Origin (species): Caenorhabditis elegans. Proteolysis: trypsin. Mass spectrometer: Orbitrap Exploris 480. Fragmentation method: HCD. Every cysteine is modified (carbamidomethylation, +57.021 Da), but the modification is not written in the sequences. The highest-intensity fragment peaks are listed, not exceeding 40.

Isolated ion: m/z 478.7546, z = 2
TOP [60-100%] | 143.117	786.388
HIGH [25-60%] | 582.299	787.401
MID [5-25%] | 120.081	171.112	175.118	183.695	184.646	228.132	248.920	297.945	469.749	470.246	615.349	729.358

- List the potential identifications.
  GLGFMYIR
Reliability: probable, 95%
Close rivals: none close

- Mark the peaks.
  - immonium F, 120.081
- a2, 143.117
- b2, 171.112
- y1, 175.118
- b3, 228.132
- precursor-H2O^2, 469.749
- precursor-NH3^2, 470.246
- y4, 582.299
- y5, 729.358
- y6, 786.388

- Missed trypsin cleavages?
  No.

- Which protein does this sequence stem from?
  Pre-mRNA-splicing factor 38 (CELE_Y108G3AL.2, Q95Y35), residues 167 to 174.